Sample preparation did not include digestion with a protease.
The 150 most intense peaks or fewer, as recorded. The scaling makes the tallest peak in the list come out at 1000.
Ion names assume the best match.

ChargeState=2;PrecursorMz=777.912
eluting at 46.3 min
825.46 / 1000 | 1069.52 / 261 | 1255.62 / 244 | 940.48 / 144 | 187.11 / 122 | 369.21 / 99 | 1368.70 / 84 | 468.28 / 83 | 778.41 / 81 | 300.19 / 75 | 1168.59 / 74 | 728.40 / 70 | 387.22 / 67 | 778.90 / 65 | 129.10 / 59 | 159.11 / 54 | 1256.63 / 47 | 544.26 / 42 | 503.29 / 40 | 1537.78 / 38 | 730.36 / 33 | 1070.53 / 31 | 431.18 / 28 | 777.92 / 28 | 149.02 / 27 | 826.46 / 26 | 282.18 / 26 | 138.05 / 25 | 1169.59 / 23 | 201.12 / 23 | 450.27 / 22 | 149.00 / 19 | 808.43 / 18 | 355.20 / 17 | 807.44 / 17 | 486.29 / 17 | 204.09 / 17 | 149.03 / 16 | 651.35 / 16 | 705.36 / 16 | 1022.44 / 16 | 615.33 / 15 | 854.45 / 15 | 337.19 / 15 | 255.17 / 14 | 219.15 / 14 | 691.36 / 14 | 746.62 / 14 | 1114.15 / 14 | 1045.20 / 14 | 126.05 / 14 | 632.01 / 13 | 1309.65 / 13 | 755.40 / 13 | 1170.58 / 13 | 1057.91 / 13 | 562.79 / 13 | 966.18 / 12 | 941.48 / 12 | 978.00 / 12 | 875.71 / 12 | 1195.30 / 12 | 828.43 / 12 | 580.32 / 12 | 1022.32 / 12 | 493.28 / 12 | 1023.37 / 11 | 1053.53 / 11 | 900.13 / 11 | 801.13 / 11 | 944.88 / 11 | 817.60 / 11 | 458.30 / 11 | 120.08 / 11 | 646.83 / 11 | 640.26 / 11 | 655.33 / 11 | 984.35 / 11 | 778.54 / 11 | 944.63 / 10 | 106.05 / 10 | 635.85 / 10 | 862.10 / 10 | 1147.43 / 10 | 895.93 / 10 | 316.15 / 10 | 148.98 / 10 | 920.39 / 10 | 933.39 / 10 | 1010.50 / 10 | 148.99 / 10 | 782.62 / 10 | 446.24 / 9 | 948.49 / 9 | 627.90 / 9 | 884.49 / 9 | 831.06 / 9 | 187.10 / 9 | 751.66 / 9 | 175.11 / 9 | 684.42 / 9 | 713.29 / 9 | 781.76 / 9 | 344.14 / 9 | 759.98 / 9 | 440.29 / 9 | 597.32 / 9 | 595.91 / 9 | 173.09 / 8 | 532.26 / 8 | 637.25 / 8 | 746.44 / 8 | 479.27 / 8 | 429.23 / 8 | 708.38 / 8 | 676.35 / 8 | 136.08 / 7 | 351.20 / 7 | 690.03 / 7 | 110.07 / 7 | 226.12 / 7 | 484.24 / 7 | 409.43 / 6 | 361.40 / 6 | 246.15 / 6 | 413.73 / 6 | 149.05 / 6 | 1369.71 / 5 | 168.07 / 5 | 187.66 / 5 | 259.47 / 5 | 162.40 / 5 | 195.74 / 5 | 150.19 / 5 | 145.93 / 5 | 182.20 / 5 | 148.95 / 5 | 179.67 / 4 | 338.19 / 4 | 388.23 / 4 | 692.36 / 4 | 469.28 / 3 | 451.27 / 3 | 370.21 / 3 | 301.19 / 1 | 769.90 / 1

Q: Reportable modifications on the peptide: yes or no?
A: No, none.

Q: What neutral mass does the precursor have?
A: 1553.809 Da, where the mass equals 2 times (m/z − 1.00728).

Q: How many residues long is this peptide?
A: 15 amino acid residues.

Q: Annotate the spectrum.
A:
* 159.11 = a2
* 173.09 = internal TA
* 175.11 = y2
* 187.11 = b2
* 201.12 = internal IS
* 226.12 = internal PQ
* 246.15 = y3
* 282.18 = b3-H2O
* 300.19 = b3
* 301.19 = b3 M+1
* 316.15 = internal SVE
* 344.14 = internal VED
* 369.21 = b4-H2O
* 370.21 = b4-H2O M+1
* 387.22 = b4
* 388.23 = b4 M+1
* 429.23 = internal ISVE
* 431.18 = internal SVED
* 458.30 = a5
* 468.28 = b5-H2O
* 469.28 = b5-H2O M+1
* 479.27 = internal PPQR
* 486.29 = b5
* 503.29 = y5
* 580.32 = internal PPQRT
* 597.32 = b6-H2O
* 615.33 = b6
* 651.35 = internal PPQRTA
* 676.35 = y13-NH3++
* 728.40 = y7
* 730.36 = b7
* 807.44 = y8-H2O
* 808.43 = y8-NH3
* 825.46 = y8
* 826.46 = y8 M+1
* 940.48 = y9
* 941.48 = y9 M+1
* 1069.52 = y10
* 1070.53 = y10 M+1
* 1168.59 = y11
* 1169.59 = y11 M+1
* 1255.62 = y12
* 1256.63 = y12 M+1
* 1368.70 = y13
* 1369.71 = y13 M+1

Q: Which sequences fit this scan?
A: SVISVEDPPQRTAGV (prob. 99%)